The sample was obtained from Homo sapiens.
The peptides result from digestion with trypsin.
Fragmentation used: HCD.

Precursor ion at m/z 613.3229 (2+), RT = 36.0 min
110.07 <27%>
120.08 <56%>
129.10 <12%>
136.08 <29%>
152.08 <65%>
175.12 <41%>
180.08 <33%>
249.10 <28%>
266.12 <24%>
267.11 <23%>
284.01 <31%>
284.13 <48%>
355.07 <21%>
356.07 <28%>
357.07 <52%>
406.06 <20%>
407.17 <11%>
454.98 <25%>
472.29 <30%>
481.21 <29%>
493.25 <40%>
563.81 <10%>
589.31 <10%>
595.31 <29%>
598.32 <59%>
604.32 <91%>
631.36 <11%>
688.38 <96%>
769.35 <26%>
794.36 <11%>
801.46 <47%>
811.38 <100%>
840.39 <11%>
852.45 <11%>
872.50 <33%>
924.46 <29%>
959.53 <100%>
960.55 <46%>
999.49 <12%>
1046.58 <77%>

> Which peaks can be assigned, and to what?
[(175.12, "y1"), (631.36, "y7"), (688.38, "y8"), (801.46, "y9"), (872.50, "y10"), (959.53, "y11"), (1046.58, "y12"), (180.08, "b1"), (267.11, "b2"), (249.10, "b2-H2O"), (407.17, "b4-H2O"), (152.08, "a1"), (604.32, "prec-H2O^2"), (110.07, "imm H")]

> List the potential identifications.
[Acetyl]-HSSALGGASLGAR
Conf.: very high, 99%
Runners-up: none close